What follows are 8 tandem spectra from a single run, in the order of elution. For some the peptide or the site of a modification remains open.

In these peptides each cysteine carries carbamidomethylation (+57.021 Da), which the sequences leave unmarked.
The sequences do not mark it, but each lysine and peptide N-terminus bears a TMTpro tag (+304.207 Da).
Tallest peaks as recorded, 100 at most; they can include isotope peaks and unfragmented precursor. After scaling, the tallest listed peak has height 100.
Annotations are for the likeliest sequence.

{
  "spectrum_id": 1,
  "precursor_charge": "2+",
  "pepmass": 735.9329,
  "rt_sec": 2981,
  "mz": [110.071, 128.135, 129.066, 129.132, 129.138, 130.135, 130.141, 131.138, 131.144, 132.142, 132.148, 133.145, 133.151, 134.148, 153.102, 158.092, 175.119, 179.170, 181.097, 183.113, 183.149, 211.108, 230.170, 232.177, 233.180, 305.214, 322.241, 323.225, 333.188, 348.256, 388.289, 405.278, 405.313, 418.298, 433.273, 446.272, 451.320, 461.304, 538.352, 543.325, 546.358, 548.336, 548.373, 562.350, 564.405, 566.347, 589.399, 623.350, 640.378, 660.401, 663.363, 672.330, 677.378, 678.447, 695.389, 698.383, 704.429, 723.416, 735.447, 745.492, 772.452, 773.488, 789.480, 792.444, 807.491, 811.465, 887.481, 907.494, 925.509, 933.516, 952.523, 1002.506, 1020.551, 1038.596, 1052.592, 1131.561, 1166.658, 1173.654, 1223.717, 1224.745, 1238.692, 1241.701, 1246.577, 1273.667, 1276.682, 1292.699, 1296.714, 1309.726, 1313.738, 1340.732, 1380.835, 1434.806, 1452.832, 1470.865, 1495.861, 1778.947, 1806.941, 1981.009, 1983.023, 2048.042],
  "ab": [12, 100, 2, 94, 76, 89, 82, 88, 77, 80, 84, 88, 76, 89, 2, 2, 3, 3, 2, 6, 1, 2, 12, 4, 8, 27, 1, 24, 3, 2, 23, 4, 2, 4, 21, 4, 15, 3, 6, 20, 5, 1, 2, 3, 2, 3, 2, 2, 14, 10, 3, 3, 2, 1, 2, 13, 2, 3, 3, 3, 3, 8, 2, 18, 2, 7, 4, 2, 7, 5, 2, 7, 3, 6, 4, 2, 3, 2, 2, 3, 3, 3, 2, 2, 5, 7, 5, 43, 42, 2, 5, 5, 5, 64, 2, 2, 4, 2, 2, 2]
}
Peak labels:
m/z 451.320: y1 +K
m/z 538.352: y2 +S
m/z 698.383: y3 +C
m/z 811.465: y4 +I
m/z 925.509: y5 +N
m/z 1038.596: y6 +L
m/z 433.273: b1 +Q
m/z 546.358: b2 +L
m/z 660.401: b3 +N
m/z 773.488: b4 +I
m/z 933.516: b5 +C
m/z 1020.551: b6 +S
m/z 907.494: y5-18
m/z 405.278: a1
m/z 745.492: a4
m/z 1470.865: parent
m/z 305.214: cleaved tag
m/z 128.135: reporter
m/z 129.132: reporter
m/z 129.138: reporter
m/z 130.135: reporter
m/z 130.141: reporter
m/z 131.138: reporter
m/z 131.144: reporter
m/z 132.142: reporter
m/z 132.148: reporter
m/z 133.145: reporter
m/z 133.151: reporter
m/z 134.148: reporter
Top candidate: QLNICSK, firm, 99%
Modifications: only the fixed ones | Stretches of unproven order: none

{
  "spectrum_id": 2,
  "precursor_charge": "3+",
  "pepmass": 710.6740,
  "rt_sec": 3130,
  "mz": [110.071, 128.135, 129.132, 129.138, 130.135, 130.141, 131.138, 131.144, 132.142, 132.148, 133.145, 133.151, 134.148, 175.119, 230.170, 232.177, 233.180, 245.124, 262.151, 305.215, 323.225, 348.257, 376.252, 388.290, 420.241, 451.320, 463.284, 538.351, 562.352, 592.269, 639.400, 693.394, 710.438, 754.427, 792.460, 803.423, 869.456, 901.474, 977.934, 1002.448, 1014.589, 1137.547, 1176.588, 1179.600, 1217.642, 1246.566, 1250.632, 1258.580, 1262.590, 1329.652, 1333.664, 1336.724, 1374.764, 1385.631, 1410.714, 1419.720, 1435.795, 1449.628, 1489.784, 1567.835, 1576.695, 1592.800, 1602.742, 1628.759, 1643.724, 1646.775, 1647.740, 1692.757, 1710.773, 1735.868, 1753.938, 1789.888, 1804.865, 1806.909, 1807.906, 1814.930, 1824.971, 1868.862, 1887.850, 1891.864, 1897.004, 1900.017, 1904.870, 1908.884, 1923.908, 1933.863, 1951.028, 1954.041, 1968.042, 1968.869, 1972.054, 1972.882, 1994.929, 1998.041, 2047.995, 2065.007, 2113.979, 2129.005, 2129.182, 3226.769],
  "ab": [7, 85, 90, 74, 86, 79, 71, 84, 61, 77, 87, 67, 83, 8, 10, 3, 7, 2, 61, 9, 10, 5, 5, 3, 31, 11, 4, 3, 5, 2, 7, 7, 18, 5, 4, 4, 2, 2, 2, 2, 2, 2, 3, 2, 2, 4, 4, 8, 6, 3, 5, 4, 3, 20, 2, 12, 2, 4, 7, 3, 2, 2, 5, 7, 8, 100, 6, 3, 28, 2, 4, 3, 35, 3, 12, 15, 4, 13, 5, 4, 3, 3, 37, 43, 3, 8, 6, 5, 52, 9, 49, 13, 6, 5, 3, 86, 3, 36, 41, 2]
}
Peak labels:
m/z 175.119: y1 +R
m/z 262.151: y2 +S
m/z 592.269: y6
m/z 1710.773: y17
m/z 420.241: b1 +D
m/z 803.423: b5
m/z 1868.862: b16
m/z 245.124: y2-17
m/z 901.474: y9-64
m/z 1646.775: y17-64
m/z 1692.757: y17-18
m/z 1804.865: b16-64
m/z 305.215: cleaved tag
m/z 128.135: reporter
m/z 129.132: reporter
m/z 129.138: reporter
m/z 130.135: reporter
m/z 130.141: reporter
m/z 131.138: reporter
m/z 131.144: reporter
m/z 132.142: reporter
m/z 132.148: reporter
m/z 133.145: reporter
m/z 133.151: reporter
m/z 134.148: reporter
Top candidate: DPTGQPGGELM[+15.9949]LGGTDSR + a sodium ion in place of a proton (+21.982 Da) (site open), speculative, 25%

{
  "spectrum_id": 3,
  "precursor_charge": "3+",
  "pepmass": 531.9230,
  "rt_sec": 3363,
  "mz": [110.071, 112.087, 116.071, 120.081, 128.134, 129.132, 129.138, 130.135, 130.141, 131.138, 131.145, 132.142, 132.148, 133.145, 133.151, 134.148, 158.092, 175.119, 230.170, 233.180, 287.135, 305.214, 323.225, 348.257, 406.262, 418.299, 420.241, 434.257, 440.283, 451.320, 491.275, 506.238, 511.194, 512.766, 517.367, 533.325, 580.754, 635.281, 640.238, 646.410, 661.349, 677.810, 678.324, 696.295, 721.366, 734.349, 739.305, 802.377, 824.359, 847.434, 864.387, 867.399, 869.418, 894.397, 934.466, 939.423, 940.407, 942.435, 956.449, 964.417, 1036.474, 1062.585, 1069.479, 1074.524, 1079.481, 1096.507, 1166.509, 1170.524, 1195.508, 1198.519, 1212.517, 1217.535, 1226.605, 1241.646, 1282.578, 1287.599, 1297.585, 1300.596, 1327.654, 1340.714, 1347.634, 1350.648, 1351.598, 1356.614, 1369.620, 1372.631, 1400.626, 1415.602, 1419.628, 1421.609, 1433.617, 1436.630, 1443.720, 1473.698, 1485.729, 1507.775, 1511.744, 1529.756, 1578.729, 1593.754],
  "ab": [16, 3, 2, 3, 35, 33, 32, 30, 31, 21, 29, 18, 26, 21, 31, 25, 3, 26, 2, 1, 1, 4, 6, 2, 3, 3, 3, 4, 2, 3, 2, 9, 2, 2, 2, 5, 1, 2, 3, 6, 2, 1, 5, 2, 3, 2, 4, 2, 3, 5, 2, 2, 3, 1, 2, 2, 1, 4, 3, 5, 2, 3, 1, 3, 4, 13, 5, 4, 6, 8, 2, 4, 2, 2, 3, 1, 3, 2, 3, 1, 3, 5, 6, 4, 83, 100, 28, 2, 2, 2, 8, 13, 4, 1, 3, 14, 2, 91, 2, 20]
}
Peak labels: no assignments
Top candidate: unknown

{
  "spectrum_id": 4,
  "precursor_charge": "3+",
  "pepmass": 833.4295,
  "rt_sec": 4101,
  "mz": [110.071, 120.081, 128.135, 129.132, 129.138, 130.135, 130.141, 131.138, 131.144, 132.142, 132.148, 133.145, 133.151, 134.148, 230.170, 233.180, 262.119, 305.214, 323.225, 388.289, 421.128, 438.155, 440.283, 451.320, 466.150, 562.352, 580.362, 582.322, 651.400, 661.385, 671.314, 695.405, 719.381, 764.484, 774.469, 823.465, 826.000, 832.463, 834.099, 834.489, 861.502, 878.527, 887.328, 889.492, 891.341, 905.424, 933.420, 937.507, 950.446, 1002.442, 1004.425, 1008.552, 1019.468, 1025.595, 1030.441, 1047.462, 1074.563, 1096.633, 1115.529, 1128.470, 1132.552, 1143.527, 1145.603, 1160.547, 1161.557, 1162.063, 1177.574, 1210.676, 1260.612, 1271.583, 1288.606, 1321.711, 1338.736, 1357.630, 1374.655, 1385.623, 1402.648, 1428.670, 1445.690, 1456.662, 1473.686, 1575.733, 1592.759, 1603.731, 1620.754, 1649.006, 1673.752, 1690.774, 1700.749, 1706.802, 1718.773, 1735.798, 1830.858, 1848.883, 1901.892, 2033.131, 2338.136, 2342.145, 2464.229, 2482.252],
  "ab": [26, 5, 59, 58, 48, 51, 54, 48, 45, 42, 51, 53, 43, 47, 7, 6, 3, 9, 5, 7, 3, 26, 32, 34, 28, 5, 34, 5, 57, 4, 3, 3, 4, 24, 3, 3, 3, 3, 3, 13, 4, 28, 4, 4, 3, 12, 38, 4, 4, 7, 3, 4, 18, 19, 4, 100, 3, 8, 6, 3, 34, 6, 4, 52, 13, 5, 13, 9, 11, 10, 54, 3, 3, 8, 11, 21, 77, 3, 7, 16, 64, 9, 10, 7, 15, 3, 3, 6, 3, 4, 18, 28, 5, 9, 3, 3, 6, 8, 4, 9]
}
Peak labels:
m/z 451.320: y1 +K
m/z 580.362: y2 +E
m/z 651.400: y3 +A
m/z 764.484: y4 +L
m/z 878.527: y5 +N
m/z 1025.595: y6 +F
m/z 1096.633: y7 +A
m/z 1210.676: y8 +N
m/z 1338.736: y9 +Q
m/z 950.446: b5
m/z 1047.462: b6 +N[-17.0265]
m/z 1160.547: b7 +L
m/z 1288.606: b8 +Q
m/z 1402.648: b9 +N
m/z 1473.686: b10 +A
m/z 1620.754: b11 +F
m/z 562.352: y2-18
m/z 861.502: y5-17
m/z 1321.711: y9-17
m/z 933.420: b5-17
m/z 1030.441: b6-17
m/z 1143.527: b7-17
m/z 1271.583: b8-17
m/z 1385.623: b9-17
m/z 1456.662: b10-17
m/z 1603.731: b11-17
m/z 1830.858: b13-17
m/z 1901.892: b14-17
m/z 1019.468: a6
m/z 1132.552: a7
m/z 1260.612: a8
m/z 1374.655: a9
m/z 1445.690: a10
m/z 1592.759: a11
m/z 262.119: int(FN)
m/z 110.071: H immonium
m/z 120.081: F immonium
m/z 305.214: cleaved tag
m/z 128.135: reporter
m/z 129.132: reporter
m/z 129.138: reporter
m/z 130.135: reporter
m/z 130.141: reporter
m/z 131.138: reporter
m/z 131.144: reporter
m/z 132.142: reporter
m/z 132.148: reporter
m/z 133.145: reporter
m/z 133.151: reporter
m/z 134.148: reporter
m/z 1161.557: b7 M+1
Top candidate: CNAHYN[-17.0265]LQNAFNLAEK, tentative, 40%; or CN[-17.0265]AHYNLQNAFNLAEK, speculative, 30%
Positional isomers that this scan does not fully resolve.

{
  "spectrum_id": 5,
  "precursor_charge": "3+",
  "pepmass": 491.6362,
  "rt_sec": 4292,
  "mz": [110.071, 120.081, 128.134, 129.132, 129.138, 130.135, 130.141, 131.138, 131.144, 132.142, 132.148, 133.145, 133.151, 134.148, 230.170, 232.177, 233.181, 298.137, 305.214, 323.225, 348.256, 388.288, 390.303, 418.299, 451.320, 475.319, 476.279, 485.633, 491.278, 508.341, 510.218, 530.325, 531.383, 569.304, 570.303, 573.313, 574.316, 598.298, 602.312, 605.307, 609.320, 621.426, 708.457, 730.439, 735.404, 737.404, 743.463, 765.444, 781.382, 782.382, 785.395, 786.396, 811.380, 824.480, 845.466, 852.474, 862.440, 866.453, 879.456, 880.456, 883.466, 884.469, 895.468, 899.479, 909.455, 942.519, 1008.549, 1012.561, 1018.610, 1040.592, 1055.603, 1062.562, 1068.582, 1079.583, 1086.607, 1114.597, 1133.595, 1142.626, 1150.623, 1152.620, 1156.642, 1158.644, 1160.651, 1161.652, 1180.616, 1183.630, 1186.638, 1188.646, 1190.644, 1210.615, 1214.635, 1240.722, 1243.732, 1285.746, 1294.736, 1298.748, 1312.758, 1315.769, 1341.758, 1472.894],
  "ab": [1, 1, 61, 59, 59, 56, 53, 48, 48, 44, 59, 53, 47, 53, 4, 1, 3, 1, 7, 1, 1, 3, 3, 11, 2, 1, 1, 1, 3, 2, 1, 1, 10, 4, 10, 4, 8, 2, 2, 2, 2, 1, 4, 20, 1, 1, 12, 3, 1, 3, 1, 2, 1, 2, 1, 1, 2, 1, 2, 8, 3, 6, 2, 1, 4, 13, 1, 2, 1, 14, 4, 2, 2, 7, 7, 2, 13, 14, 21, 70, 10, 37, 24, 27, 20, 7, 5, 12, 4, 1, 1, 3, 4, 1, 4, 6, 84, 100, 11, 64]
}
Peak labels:
m/z 451.320: y1 +K
m/z 508.341: y2 +G
m/z 621.426: y3 +I
m/z 708.457: y4 +S
m/z 845.466: y5 +D[+21.9819]
m/z 942.519: y6 +P
m/z 1055.603: y7 +I
m/z 418.299: b1 +L
m/z 531.383: b2 +I
m/z 765.444: b4 +PD[+21.9819]
m/z 852.474: b5 +S
m/z 390.303: a1
m/z 824.480: a5
m/z 485.633: parent-18^3+
m/z 1472.894: parent
m/z 305.214: cleaved tag
m/z 128.134: reporter
m/z 129.132: reporter
m/z 129.138: reporter
m/z 130.135: reporter
m/z 130.141: reporter
m/z 131.138: reporter
m/z 131.144: reporter
m/z 132.142: reporter
m/z 132.148: reporter
m/z 133.145: reporter
m/z 133.151: reporter
m/z 134.148: reporter
Top candidate: LIPDSIGK + a sodium ion in place of a proton (+21.982 Da) (site open), tentative, 40%

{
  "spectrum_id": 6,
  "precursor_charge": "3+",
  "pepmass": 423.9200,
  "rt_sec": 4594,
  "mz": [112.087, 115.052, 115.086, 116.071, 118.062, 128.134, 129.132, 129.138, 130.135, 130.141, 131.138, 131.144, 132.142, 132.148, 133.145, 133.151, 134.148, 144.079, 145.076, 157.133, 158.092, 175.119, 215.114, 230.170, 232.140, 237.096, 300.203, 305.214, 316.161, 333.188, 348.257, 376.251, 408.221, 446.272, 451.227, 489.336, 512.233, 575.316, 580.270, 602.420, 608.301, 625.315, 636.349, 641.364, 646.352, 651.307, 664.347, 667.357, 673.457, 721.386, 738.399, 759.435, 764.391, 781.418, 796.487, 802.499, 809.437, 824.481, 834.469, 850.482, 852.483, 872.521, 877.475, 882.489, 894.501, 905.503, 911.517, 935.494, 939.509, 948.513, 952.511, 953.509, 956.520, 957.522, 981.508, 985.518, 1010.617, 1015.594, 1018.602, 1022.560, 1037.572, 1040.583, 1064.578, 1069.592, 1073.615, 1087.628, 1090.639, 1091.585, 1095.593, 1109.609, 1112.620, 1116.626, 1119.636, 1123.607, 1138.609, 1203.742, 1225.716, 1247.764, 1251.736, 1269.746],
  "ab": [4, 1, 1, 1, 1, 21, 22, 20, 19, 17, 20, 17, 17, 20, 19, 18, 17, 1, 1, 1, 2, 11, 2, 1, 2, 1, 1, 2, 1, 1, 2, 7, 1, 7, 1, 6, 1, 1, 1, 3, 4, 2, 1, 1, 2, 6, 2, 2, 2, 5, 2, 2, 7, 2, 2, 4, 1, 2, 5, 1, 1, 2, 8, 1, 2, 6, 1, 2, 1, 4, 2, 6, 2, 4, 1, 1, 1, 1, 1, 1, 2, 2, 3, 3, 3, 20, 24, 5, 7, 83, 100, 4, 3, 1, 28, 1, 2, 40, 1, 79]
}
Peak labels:
m/z 175.119: y1 +R
m/z 232.140: y2 +G
m/z 333.188: y3 +T
m/z 446.272: y4 +L
m/z 781.418: y7 +LAE[+21.9819]
m/z 894.501: y8 +I
m/z 376.251: b1 +A
m/z 489.336: b2 +I
m/z 602.420: b3 +L
m/z 673.457: b4 +A
m/z 824.481: b5 +E[+21.9819]
m/z 158.092: y1-17
m/z 215.114: y2-17
m/z 316.161: y3-17
m/z 580.270: y5-17
m/z 651.307: y6-17
m/z 764.391: y7-17
m/z 877.475: y8-17
m/z 348.257: a1
m/z 796.487: a5
m/z 1269.746: parent
m/z 112.087: R-17 immonium
m/z 305.214: cleaved tag
m/z 128.134: reporter
m/z 129.132: reporter
m/z 129.138: reporter
m/z 130.135: reporter
m/z 130.141: reporter
m/z 131.138: reporter
m/z 131.144: reporter
m/z 132.142: reporter
m/z 132.148: reporter
m/z 133.145: reporter
m/z 133.151: reporter
m/z 134.148: reporter
Top candidate: AILAELTGR with a sodium ion in place of a proton (+21.982 Da) (unlocalised), tentative, 40%

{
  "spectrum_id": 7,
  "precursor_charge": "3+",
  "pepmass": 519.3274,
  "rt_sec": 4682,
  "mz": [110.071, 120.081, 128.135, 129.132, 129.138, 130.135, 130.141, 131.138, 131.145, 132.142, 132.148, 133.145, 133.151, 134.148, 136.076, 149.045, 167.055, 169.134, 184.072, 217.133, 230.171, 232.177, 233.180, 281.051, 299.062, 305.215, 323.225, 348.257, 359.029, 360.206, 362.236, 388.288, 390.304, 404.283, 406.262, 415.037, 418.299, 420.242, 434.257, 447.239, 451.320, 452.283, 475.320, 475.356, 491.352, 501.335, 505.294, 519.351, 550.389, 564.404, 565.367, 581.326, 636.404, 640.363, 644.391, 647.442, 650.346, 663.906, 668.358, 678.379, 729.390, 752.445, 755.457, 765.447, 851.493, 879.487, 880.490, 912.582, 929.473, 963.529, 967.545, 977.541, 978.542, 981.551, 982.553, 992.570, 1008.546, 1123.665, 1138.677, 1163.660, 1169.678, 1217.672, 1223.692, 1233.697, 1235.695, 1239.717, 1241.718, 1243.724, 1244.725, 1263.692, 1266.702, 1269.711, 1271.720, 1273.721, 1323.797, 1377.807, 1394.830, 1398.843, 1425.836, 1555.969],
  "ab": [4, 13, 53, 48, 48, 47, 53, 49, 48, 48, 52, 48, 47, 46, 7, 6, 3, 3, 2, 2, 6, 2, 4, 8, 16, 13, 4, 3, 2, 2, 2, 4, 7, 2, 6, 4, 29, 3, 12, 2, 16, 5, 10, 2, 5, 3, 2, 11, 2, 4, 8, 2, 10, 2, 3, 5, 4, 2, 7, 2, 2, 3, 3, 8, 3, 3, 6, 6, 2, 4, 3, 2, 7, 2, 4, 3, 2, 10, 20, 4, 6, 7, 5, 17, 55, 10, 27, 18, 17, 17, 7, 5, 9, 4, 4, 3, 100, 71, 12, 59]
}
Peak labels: no assignments
Top candidate: no reliable match

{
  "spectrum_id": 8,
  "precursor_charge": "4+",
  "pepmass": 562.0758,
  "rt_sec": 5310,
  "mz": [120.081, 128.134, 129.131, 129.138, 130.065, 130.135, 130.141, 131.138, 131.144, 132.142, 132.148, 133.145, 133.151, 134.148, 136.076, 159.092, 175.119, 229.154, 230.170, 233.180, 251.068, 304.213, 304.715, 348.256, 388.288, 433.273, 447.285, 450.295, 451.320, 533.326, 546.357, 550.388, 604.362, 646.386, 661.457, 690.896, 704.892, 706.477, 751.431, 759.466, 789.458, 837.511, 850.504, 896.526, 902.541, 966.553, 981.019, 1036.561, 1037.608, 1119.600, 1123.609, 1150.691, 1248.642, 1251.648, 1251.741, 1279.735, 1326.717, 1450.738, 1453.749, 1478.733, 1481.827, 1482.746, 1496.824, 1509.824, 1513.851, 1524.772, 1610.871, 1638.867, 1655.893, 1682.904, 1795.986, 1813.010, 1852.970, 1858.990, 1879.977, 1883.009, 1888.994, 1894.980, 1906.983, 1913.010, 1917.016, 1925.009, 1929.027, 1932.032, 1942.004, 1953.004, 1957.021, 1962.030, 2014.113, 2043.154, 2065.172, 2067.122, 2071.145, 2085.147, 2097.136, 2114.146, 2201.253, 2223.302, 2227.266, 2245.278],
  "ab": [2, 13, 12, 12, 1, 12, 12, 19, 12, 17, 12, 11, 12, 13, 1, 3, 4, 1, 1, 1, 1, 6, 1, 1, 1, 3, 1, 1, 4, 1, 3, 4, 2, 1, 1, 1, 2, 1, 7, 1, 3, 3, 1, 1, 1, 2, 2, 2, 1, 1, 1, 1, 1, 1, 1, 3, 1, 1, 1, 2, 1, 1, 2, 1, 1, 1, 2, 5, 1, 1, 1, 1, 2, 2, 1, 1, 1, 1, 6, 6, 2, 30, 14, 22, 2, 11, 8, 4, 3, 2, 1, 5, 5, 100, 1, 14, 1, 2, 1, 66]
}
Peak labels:
m/z 175.119: y1 +R
m/z 304.213: y2^2+ +K
m/z 837.511: y4 +TE
m/z 966.553: y5 +E
m/z 1513.851: y10
m/z 1813.010: y12 +LW
m/z 433.273: b1 +Q
m/z 546.357: b2 +L
m/z 789.458: b4 +WG
m/z 902.541: b5 +L
m/z 1279.735: b8 +LIE[+21.9819]
m/z 1509.824: b10 +ET
m/z 1638.867: b11 +E
m/z 1326.717: y8-17
m/z 1496.824: y10-17
m/z 1682.904: y11-17
m/z 1795.986: y12-17
m/z 1251.741: a8
m/z 1481.827: a10
m/z 1610.871: a11
m/z 2245.278: parent
m/z 159.092: W immonium
m/z 128.134: reporter
m/z 129.131: reporter
m/z 129.138: reporter
m/z 130.135: reporter
m/z 130.141: reporter
m/z 131.138: reporter
m/z 131.144: reporter
m/z 132.142: reporter
m/z 132.148: reporter
m/z 133.145: reporter
m/z 133.151: reporter
m/z 134.148: reporter
m/z 304.715: y2^2+ M+1
Top candidate: QLWGLLIEETEKR + a sodium ion in place of a proton (+21.982 Da) (site open), tentative, 40%

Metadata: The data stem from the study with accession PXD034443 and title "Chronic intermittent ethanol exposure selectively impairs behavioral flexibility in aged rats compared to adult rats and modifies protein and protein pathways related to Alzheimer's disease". Sample: Rattus norvegicus. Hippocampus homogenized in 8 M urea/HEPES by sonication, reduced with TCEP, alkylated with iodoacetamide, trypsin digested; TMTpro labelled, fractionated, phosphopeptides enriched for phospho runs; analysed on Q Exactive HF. The sample: material: hippocampus; time: aged (70 weeks old at start); tmt mix: ethanol gavage and water gavage rats; fraction: 12. Proteolysis was carried out with trypsin. MS used: Q Exactive HF.